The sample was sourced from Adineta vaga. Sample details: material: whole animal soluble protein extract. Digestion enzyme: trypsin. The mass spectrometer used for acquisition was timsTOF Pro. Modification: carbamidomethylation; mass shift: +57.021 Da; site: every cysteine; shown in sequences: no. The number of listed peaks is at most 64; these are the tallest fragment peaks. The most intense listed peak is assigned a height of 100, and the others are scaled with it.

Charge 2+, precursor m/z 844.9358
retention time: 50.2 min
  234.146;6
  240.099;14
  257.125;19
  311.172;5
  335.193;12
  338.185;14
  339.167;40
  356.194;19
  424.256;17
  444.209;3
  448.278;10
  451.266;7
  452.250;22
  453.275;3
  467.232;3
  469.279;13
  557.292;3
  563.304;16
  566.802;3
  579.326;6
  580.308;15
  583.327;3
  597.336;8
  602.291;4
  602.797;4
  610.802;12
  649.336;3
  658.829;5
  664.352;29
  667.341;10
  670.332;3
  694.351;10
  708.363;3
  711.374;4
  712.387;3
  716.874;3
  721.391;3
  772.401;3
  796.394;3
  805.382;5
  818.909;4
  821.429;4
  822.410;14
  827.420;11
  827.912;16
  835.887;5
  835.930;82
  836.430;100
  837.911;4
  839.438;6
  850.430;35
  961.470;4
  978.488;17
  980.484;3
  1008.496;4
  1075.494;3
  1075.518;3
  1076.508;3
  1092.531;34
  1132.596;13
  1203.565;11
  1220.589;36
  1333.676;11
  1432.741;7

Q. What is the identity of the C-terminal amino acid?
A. Lysine (K)

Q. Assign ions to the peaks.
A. 234.146 y2 | 335.193 y3 | 448.278 y4 | 563.304 y5 | 664.352 y6 | 850.430 y7 | 978.488 y8 | 1092.531 y9 | 1220.589 y10 | 610.802 y10(2+) | 1333.676 y11 | 667.341 y11(2+) | 1432.741 y12 | 716.874 y12(2+) | 257.125 b2 | 356.194 b3 | 469.279 b4 | 597.336 b5 | 711.374 b6 | 839.438 b7 | 961.470 y8-NH3 | 1203.565 y10-NH3 | 602.291 y10-NH3(2+) | 658.829 y11-NH3(2+) | 708.363 y12-NH3(2+) | 240.099 b2-NH3 | 338.185 b3-H2O | 339.167 b3-NH3 | 451.266 b4-H2O | 452.250 b4-NH3 | 579.326 b5-H2O | 580.308 b5-NH3 | 694.351 b6-NH3 | 821.429 b7-H2O | 822.410 b7-NH3 | 1008.496 b8-NH3 | 835.930 prec-H2O(2+) | 836.430 prec-NH3(2+) | 602.797 y10-NH3(2+) 13C

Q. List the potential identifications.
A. QQVIQNQWTDLTSK [almost certain, 99%]

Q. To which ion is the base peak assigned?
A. The peak at m/z 836.430 is the ion prec-NH3(2+), which here means the whole peptide after loss of ammonia.